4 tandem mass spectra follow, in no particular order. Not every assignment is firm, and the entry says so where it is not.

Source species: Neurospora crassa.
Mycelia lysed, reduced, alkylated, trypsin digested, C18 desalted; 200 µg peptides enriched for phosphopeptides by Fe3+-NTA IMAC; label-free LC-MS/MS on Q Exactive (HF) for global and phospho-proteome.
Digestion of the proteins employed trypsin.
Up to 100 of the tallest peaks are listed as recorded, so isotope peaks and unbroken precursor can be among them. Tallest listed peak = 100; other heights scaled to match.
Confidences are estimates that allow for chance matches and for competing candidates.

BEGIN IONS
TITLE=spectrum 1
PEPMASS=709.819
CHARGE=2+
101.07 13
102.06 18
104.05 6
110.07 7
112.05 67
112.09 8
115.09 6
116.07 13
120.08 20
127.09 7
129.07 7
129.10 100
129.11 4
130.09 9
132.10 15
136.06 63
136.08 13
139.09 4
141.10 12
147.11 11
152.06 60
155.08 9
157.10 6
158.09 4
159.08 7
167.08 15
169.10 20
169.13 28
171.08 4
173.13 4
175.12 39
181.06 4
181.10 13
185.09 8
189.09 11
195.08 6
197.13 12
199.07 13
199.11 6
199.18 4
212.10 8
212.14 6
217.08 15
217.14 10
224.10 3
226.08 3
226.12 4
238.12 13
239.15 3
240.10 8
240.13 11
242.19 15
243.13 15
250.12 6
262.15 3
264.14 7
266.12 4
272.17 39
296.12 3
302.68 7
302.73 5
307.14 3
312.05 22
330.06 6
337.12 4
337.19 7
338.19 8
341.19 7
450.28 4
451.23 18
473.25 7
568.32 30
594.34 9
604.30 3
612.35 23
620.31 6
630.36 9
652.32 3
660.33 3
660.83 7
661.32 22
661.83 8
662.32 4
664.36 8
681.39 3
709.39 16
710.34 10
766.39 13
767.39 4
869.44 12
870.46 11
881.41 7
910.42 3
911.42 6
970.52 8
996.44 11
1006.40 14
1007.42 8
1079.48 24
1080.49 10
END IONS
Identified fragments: 175.12 -> y1, 262.15 -> y2, 766.39 -> y7, 881.41 -> y8, 996.44 -> y9, 242.19 -> b2, 158.09 -> y1-17, 1079.48 -> y10-98, 604.30 -> y11-98(2+), 660.83 -> p-98(2+), 101.07 -> Q immonium, 112.09 -> R-17 immonium, 120.08 -> F immonium, 129.11 -> R immonium, 767.39 -> y7 M+1, 1080.49 -> y10-98 M+1
Likeliest peptide: LKT[Phospho]DDGTQFASR (0.90)

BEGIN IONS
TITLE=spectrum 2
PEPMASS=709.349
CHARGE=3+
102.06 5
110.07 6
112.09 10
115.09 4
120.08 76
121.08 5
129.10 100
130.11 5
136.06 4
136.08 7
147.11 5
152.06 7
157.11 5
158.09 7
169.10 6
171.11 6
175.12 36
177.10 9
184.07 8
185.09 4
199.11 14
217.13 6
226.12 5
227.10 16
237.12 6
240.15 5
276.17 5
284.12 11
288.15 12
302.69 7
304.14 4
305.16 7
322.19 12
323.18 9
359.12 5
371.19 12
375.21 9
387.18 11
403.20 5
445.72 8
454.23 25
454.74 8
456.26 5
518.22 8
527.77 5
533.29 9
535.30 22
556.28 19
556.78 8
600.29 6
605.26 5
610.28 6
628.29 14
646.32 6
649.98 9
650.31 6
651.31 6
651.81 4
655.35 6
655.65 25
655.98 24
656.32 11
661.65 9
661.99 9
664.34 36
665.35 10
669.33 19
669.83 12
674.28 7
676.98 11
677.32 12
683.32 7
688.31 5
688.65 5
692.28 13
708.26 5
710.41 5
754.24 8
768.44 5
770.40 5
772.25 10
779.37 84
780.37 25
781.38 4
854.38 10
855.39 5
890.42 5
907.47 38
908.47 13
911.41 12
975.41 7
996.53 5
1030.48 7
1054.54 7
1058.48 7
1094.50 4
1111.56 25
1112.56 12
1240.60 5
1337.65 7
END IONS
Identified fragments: 175.12 -> y1, 456.26 -> y4, 655.35 -> y6, 768.44 -> y7, 996.53 -> y9, 157.11 -> y1-18, 158.09 -> y1-17, 533.29 -> b5-98, 110.07 -> H immonium, 112.09 -> R-17 immonium, 120.08 -> F immonium, 121.08 -> F immonium M+1
Likeliest peptide: RAVS[Phospho]HPFPASPMIAQPSPR (0.80) / RAVSHPFPAS[Phospho]PMIAQPSPR (0.10)
Same sequence; the site is what is uncertain.

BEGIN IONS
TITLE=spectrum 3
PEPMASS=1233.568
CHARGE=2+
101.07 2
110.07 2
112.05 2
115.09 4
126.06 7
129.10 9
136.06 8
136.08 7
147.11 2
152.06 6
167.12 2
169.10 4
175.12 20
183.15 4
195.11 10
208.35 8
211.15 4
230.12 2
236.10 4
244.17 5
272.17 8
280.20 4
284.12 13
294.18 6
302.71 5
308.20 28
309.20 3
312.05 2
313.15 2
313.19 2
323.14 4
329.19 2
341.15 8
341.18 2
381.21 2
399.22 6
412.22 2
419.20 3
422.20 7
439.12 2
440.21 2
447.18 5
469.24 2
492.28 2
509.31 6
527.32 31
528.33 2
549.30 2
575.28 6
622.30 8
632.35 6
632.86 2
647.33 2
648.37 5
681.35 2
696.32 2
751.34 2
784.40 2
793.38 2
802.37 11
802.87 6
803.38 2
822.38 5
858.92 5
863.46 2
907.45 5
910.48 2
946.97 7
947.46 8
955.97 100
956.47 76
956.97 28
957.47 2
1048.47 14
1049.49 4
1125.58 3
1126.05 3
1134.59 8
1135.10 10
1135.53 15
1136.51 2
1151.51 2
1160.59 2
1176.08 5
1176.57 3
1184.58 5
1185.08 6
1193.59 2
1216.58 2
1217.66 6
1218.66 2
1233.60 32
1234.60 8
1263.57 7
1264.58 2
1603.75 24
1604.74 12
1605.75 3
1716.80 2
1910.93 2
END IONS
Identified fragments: 175.12 -> y1, 622.30 -> y5, 751.34 -> y6, 822.38 -> y7, 1048.47 -> y9, 1263.57 -> y11, 1603.75 -> y15, 802.37 -> y15(2+), 1716.80 -> y16, 858.92 -> y16(2+), 907.45 -> y17(2+), 1910.93 -> y18, 955.97 -> y18(2+), 793.38 -> y15-18(2+), 946.97 -> y18-18(2+), 439.12 -> b4-18, 1184.58 -> p-98(2+), 294.18 -> internal-VPP, 308.20 -> internal-PPL, 313.15 -> internal-QSP, 341.18 -> internal-PSGV, 399.22 -> internal-TTVP, 412.22 -> internal-VQSP, 469.24 -> internal-PSGVQ, 492.28 -> internal-PPLPS, 549.30 -> internal-PPLPSG, 101.07 -> Q immonium, 309.20 -> internal-PPL M+1, 802.87 -> y15(2+) M+1, 803.38 -> y15(2+) M+2, 956.47 -> y18(2+) M+1, 956.97 -> y18(2+) M+2, 957.47 -> y18(2+) M+3, 1185.08 -> p-98(2+) M+1, 1264.58 -> y11 M+1, 1604.74 -> y15 M+1, 1605.75 -> y15 M+2
Likeliest peptide: S[Phospho]STTVPPLPSGVQSPEAESTMQR (0.70) / SSTT[Phospho]VPPLPSGVQSPEAESTMQR (0.15) / SS[Phospho]TTVPPLPSGVQSPEAESTMQR (0.05) / SST[Phospho]TVPPLPSGVQSPEAESTMQR (0.05)
Same sequence; the site is what is uncertain.

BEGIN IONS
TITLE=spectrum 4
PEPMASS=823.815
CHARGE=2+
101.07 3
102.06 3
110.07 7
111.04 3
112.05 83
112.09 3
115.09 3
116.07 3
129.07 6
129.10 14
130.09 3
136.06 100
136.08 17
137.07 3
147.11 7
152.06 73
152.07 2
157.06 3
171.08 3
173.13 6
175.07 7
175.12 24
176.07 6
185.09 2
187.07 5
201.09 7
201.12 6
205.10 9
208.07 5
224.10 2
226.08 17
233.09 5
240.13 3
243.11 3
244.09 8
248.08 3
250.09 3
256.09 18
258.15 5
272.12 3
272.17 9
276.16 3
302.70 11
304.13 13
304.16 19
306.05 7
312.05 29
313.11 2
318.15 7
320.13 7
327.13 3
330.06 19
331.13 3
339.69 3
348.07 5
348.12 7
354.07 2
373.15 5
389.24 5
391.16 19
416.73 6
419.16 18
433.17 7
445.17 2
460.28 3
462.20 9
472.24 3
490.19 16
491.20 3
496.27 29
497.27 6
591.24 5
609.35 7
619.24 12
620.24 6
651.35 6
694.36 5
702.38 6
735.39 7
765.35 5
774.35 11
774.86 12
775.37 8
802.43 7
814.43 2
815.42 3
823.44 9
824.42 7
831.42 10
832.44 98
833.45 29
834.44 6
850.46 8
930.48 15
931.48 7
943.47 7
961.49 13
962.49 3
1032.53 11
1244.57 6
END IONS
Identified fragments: 175.12 -> y1, 496.27 -> y4, 609.35 -> y5, 187.07 -> b2, 354.07 -> b3, 735.39 -> y7-98, 832.44 -> y8-98, 416.73 -> y8-98(2+), 961.49 -> y9-98, 1032.53 -> y10-98, 256.09 -> b3-98, 419.16 -> b4-98, 490.19 -> b5-98, 619.24 -> b6-98, 102.06 -> E immonium, 110.07 -> H immonium, 112.09 -> R-17 immonium, 136.08 -> Y immonium, 491.20 -> b5-98 M+1, 497.27 -> y4 M+1, 620.24 -> b6-98 M+1, 833.45 -> y8-98 M+1, 962.49 -> y9-98 M+1
Likeliest peptide: ADS[Phospho]YAEPGS[Phospho]LPSHR (0.99)